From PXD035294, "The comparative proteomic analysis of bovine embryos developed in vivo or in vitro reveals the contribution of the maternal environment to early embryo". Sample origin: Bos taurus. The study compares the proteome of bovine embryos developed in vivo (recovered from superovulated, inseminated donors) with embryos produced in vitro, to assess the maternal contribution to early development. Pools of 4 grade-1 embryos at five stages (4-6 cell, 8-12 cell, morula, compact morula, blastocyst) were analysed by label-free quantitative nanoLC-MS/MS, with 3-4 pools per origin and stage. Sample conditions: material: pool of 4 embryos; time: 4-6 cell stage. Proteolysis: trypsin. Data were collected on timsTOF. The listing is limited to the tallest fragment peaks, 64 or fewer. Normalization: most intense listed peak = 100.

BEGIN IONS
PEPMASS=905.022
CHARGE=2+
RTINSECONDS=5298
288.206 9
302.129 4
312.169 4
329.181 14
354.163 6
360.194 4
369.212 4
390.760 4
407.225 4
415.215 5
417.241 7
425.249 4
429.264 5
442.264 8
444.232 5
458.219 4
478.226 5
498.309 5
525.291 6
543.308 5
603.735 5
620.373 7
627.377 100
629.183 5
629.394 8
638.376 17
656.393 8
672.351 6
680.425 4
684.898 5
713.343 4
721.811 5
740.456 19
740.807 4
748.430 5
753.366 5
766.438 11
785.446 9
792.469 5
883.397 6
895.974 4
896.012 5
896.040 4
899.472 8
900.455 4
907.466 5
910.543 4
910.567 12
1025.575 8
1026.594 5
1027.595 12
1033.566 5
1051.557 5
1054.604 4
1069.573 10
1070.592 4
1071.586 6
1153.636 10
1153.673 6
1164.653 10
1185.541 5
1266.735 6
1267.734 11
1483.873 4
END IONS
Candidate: VQTLTLQDGLIPLEIR
Confidence: 0.99
PTMs: none
Formula: C81H141N21O25
Monoisotopic mass: 1808.0407 Da
Source protein: Methanethiol oxidase (SELENBP1, Q2KJ32)
Location: 239-254
Precursor neutral mass: 1808.029 Da
Order not fixed by the main ion series: V1-T3, G9-L10, P12-L13, I15-R16
Assigned peaks: y2 = 288.21, b3 = 329.18, y3 = 417.24, internal TLTL = 429.26, b4 = 442.26, internal TLQD = 458.22, b5-H2O = 525.29, b5 = 543.31, y5 = 627.38, b6-H2O = 638.38, b6 = 656.39, y6 = 740.46, b7-H2O = 766.44, precursor-H2O^2 = 896.01, b8 = 899.47, y8 = 910.57, y9 = 1025.58, b10-H2O = 1051.56, b10 = 1069.57, y10 = 1153.67, b11-H2O = 1164.65, y11 = 1266.74